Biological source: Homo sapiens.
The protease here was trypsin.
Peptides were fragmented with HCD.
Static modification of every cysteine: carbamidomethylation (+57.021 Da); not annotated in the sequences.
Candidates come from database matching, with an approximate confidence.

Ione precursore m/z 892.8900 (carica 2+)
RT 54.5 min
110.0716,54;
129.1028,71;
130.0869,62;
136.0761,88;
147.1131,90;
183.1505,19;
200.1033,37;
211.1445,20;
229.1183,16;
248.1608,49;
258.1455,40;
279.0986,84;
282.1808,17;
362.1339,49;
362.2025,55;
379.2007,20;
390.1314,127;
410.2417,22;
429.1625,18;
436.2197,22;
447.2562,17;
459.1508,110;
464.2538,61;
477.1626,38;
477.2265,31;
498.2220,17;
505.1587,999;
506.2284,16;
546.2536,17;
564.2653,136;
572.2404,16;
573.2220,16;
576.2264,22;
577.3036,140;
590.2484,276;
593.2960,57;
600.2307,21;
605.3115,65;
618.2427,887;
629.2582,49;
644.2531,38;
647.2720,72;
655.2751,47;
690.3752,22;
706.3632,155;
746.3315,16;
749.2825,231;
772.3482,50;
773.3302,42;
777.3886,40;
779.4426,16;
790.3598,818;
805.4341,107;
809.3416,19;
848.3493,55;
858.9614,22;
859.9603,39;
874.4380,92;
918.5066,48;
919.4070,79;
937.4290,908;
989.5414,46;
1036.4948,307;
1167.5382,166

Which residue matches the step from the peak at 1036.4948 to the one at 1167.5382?
The peaks are 131.0434 apart, matching methionine (M) with residue mass 131.0405.

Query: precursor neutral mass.
1783.765 Da, i.e. (m/z − 1.00728) × 2.

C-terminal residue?
Lysine, i.e. K.

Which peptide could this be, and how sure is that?
[Gln->pyro-Glu]-QDYDLMVFPESDSQK
Reliability: very strong

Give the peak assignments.
129.1028 -> y1-H2O | 130.0869 -> y1-NH3 | 136.0761 -> Y immonium | 147.1131 -> y1 | 229.1183 -> internal-DL | 258.1455 -> y2-NH3 | 279.0986 -> internal-DY | 362.1339 -> a3 | 362.2025 -> y3 | 390.1314 -> b3 | 429.1625 -> internal-PESD | 477.1626 -> a4 | 477.2265 -> y4 | 505.1587 -> b4 | 546.2536 -> y5-H2O | 564.2653 -> y5 | 590.2484 -> a5 | 600.2307 -> b5-H2O | 618.2427 -> b5 | 644.2531 -> internal-PESDSQ | 749.2825 -> b6 | 772.3482 -> y7-H2O | 773.3302 -> y7-NH3 | 790.3598 -> y7 | 848.3493 -> b7 | 937.4290 -> y8 | 1036.4948 -> y9 | 1167.5382 -> y10

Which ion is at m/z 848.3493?
That's b7 at m/z 848.3493, in other words the first 7 residues (QDYDLMV), charge 1+.